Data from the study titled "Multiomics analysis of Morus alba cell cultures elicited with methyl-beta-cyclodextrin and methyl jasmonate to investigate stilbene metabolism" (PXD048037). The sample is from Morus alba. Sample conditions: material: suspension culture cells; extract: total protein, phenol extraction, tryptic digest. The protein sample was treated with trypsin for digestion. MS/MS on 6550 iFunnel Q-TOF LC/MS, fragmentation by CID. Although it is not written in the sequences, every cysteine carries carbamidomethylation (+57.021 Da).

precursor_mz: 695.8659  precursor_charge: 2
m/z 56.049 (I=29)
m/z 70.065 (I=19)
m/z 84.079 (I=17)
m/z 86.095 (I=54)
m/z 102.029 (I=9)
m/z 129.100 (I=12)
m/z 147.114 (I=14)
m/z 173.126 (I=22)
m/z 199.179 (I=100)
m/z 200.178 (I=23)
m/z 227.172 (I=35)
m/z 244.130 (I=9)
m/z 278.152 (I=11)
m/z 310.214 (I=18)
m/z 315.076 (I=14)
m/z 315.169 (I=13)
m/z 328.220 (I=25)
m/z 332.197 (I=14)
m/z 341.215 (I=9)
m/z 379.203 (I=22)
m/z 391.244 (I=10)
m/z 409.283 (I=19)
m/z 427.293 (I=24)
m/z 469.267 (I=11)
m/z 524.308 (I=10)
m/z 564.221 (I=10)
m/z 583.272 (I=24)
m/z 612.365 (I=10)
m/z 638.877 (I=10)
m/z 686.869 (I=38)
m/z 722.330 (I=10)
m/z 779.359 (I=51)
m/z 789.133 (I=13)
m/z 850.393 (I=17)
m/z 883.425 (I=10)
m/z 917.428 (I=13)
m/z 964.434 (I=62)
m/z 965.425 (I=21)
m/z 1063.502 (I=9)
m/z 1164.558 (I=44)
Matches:
- IITVNAGEDVTMK, 99%
Monoisotopic mass: 1389.7174 Da
Intensity explained: 68%
Cleavages seen: 9 of 12
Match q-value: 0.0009
Peptide ends: one end was not made by the enzyme
Residues whose order the peaks leave open: E8-V10
Explained peaks:
m/z 56.049 (I=29) [unknown]
m/z 70.065 (I=19) [unknown]
m/z 84.079 (I=17) [immonium K-NH3]
m/z 86.095 (I=54) [immonium L/I]
m/z 102.029 (I=9) [unknown]
m/z 129.100 (I=12) [y1-H2O]
m/z 147.114 (I=14) [y1]
m/z 173.126 (I=22) [unknown]
m/z 199.179 (I=100) [a2]
m/z 200.178 (I=23) [unknown]
m/z 227.172 (I=35) [b2]
m/z 244.130 (I=9) [unknown]
m/z 278.152 (I=11) [y2]
m/z 310.214 (I=18) [b3-H2O]
m/z 315.076 (I=14) [unknown]
m/z 315.169 (I=13) [unknown]
m/z 328.220 (I=25) [b3]
m/z 332.197 (I=14) [unknown]
m/z 341.215 (I=9) [unknown]
m/z 379.203 (I=22) [y3]
m/z 391.244 (I=10) [unknown]
m/z 409.283 (I=19) [b4-H2O]
m/z 427.293 (I=24) [b4]
m/z 469.267 (I=11) [unknown]
m/z 524.308 (I=10) [b5-NH3]
m/z 564.221 (I=10) [unknown]
m/z 583.272 (I=24) [unknown]
m/z 612.365 (I=10) [b6]
m/z 638.877 (I=10) [unknown]
m/z 686.869 (I=38) [precursor-H2O^2]
m/z 722.330 (I=10) [y6]
m/z 779.359 (I=51) [y7]
m/z 789.133 (I=13) [unknown]
m/z 850.393 (I=17) [y8]
m/z 883.425 (I=10) [unknown]
m/z 917.428 (I=13) [unknown]
m/z 964.434 (I=62) [y9]
m/z 965.425 (I=21) [unknown]
m/z 1063.502 (I=9) [y10]
m/z 1164.558 (I=44) [y11]